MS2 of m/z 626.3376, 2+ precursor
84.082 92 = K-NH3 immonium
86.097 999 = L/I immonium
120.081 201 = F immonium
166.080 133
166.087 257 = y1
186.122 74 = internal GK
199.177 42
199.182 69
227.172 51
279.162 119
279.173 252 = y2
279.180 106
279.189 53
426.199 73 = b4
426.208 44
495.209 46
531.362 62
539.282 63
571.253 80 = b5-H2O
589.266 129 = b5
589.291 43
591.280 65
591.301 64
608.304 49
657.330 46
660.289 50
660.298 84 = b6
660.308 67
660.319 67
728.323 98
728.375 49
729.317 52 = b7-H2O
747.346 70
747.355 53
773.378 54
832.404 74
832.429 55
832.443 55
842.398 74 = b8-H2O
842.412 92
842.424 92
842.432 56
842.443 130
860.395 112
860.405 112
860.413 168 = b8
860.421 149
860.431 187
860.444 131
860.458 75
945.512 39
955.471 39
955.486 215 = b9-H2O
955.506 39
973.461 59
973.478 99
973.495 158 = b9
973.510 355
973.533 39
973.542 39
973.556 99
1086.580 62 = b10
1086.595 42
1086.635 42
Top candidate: [Gln->pyro-Glu]-QEGKYASIILF
Reliability: 0.99
Not ruled out: none found
Modified residues: cyclisation to pyroglutamate on the N-terminus
Chemical formula: C60H90N12O17
Error: +4.8 ppm
Matched intensity: 44%
Cleavages seen: 6 of 10
Taxon: Homo sapiens
Observed mass: 1250.661 Da
Residues the ladder does not order: Q1-K4, S7-I8

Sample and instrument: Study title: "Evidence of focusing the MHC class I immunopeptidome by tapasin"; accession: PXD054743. Sample origin: Homo sapiens. The sample: strain: LCL 721.220; material: B-lymphoblast cell line; genotype: HLA-B*44:05 with tapasin; extract: MHC class I immunoaffinity purified peptides, acid eluted; fraction: 4. There was no protease digestion in this experiment. The experiment used TripleTOF 5600 as its mass spectrometer.